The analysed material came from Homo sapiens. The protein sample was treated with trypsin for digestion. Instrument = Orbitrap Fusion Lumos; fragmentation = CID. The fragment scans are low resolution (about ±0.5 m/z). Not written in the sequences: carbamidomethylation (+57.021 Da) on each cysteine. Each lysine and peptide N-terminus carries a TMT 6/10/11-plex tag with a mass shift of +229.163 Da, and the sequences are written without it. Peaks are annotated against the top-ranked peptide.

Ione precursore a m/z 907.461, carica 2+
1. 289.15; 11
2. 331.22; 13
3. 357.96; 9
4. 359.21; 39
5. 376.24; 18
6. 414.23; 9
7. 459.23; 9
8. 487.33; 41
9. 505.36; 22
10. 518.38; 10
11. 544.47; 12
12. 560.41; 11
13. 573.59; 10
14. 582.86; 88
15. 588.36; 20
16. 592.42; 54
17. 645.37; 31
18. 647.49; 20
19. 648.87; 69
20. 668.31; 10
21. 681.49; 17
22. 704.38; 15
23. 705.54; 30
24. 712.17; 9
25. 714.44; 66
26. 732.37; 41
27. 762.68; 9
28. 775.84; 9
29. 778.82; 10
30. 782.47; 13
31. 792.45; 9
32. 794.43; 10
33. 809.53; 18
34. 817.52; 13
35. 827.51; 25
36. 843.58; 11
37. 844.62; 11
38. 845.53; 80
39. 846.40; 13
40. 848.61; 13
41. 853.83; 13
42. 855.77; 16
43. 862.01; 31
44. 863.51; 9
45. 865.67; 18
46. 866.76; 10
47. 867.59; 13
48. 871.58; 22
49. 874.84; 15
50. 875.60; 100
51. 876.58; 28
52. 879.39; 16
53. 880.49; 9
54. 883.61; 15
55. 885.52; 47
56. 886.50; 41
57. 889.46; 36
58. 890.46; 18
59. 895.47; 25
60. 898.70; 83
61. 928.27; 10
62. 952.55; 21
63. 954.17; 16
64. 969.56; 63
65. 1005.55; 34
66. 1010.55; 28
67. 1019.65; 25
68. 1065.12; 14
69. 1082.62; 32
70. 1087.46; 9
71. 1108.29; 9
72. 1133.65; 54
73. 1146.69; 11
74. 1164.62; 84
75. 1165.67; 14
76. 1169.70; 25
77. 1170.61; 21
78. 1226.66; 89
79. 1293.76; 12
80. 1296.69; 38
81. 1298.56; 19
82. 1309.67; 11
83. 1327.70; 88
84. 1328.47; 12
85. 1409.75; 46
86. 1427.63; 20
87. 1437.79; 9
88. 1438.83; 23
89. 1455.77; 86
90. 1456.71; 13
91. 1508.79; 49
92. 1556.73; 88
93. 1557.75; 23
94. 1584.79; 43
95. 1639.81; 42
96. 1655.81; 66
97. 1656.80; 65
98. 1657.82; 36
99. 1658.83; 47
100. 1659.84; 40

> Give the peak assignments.
| m/z | ion |
|---|---|
| 518.38 | y_4+ |
| 681.49 | y_5+ +Y |
| 809.53 | y_6+ +Q |
| 969.56 | y_7+ +C |
| 1082.62 | y_8+ +I |
| 1169.70 | y_9+ +S |
| 1226.66 | y_10+ +G |
| 1327.70 | y_11+ +T |
| 1455.77 | y_12+ +Q |
| 359.21 | b_1+ +E |
| 487.33 | b_2+ +Q |
| 588.36 | b_3+ +T |
| 645.37 | b_4+ +G |
| 732.37 | b_5+ +S |
| 845.53 | b_6+ +I |
| 1005.55 | b_7+ +C |
| 1133.65 | b_8+ +Q |
| 1296.69 | b_9+ +Y |
| 1409.75 | b_10+ +L |
| 1508.79 | b_11+ +V |
| 1639.81 | b_12+ +M |
| 289.15 | y_2-NH3+ |
| 792.45 | y_6-NH3+ |
| 1309.67 | y_11-H2O+ |
| 1437.79 | y_12-H2O+ |
| 714.44 | b_5-H2O+ |
| 827.51 | b_6-H2O+ |
| 331.22 | a_1+ |
| 459.23 | a_2+ |
| 560.41 | a_3+ |
| 704.38 | a_5+ |
| 817.52 | a_6+ |
| 898.70 | p-H2O++ |
| 846.40 | b_6+ 13C |
| 1170.61 | y_9+ 13C |
| 1456.71 | y_12+ 13C |

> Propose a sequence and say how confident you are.
EQTGSICQYLVMR
How sure: 99%
Close rivals: -

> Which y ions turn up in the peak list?
y4, y5, y6, y7, y8, y9, y10, y11 and y12.

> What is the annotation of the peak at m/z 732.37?
The peak at m/z 732.37 comes from b_5+, that is, the first 5 residues (EQTGS), charge 1+.

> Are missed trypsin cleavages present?
None.